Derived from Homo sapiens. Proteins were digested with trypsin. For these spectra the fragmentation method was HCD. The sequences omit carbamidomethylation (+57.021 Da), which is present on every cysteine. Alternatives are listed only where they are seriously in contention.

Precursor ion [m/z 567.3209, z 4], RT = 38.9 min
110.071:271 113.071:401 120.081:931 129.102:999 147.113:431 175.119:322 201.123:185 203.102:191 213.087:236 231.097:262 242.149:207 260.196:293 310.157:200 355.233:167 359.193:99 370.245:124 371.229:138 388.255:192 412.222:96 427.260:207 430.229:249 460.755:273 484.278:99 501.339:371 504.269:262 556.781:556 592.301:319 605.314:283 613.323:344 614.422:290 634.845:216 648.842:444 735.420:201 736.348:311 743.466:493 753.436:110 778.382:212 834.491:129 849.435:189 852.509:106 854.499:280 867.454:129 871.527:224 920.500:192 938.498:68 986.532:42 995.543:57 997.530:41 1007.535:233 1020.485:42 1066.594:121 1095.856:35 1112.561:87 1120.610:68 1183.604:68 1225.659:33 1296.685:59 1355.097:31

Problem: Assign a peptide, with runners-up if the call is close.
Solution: TEKAPKDQVDIAVQELLQLK (99%)

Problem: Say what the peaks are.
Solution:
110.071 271 unassigned
113.071 401 unassigned
120.081 931 unassigned
129.102 999 y1-H2O
147.113 431 y1
175.119 322 unassigned
201.123 185 unassigned
203.102 191 a2
213.087 236 b2-H2O
231.097 262 b2
242.149 207 int. LQ
260.196 293 y2
310.157 200 unassigned
355.233 167 int. LLQ
359.193 99 b3
370.245 124 y3-H2O
371.229 138 y3-NH3
388.255 192 y3
412.222 96 b4-H2O
427.260 207 y7-H2O²⁺
430.229 249 b4
460.755 273 unassigned
484.278 99 int. QELL
501.339 371 y4
504.269 262 unassigned
556.781 556 b10²⁺
592.301 319 unassigned
605.314 283 unassigned
613.323 344 b11²⁺
614.422 290 y5
634.845 216 unassigned
648.842 444 b12²⁺
735.420 201 unassigned
736.348 311 unassigned
743.466 493 y6
753.436 110 unassigned
778.382 212 unassigned
834.491 129 unassigned
849.435 189 unassigned
852.509 106 unassigned
854.499 280 y7-NH3
867.454 129 unassigned
871.527 224 y7
920.500 192 unassigned
938.498 68 unassigned
986.532 42 unassigned
995.543 57 unassigned
997.530 41 b9
1007.535 233 unassigned
1020.485 42 unassigned
1066.594 121 unassigned
1095.856 35 unassigned
1112.561 87 b10
1120.610 68 unassigned
1183.604 68 unassigned
1225.659 33 unassigned
1296.685 59 b12
1355.097 31 unassigned